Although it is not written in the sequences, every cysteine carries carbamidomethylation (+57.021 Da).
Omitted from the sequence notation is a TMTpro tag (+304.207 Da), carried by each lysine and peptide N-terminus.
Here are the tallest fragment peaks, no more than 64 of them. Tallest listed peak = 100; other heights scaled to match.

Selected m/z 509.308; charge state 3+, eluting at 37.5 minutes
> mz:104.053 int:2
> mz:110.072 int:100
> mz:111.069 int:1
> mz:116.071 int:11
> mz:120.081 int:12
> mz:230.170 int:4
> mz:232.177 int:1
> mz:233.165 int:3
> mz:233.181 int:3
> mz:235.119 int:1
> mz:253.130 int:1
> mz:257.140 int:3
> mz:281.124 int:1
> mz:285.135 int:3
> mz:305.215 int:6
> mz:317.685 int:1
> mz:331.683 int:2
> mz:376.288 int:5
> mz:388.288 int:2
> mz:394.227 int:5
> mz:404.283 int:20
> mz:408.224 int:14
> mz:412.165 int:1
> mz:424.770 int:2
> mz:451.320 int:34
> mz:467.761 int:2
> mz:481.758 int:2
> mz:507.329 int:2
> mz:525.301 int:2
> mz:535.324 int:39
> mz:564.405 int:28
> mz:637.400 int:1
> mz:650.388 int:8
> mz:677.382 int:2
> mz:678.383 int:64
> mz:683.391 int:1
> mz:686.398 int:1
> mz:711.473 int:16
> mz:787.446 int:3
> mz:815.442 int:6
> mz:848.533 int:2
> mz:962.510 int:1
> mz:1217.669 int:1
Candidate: VME[+14.0157]HFIK
Conf.: 0.90
Also possible: none
Molecular formula: C59[13C]14H118N12[15N]4O16S | Explained intensity: 89% | Backbone bonds with an ion: 6 of 6 | Protein: Endoplasmic reticulum chaperone BiP (HSPA5, P11021) | Residues: 262-268 | Taxon: Homo sapiens | Precursor neutral mass: 1524.902 Da
Annotated peaks:
104.05 → imm(M)
110.07 → imm(H)
120.08 → imm(F)
253.13 → E[+14.0157]H-CO internal
257.14 → HF-CO internal
281.12 → E[+14.0157]H internal
285.14 → HF internal
305.22 → intact tag
376.29 → a1
404.28 → b1
408.22 → b4++
412.17 → ME[+14.0157]H internal
424.77 → y4++
451.32 → y1
481.76 → b5++
507.33 → a2
535.32 → b2
564.41 → y2
650.39 → a3
678.38 → b3
711.47 → y3
787.45 → a4
815.44 → b4
848.53 → y4
962.51 → b5

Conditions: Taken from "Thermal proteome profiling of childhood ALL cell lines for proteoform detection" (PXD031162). Sample organism: Homo sapiens. Experimental condition: material: cells; health: childhood B cell precursor acute lymphoblastic leukemia; extract: soluble protein after heat treatment; fraction: 56. Peptides were generated by digestion with trypsin. The peptide ions were fragmented by HCD; the mass spectrometer was Q Exactive HF.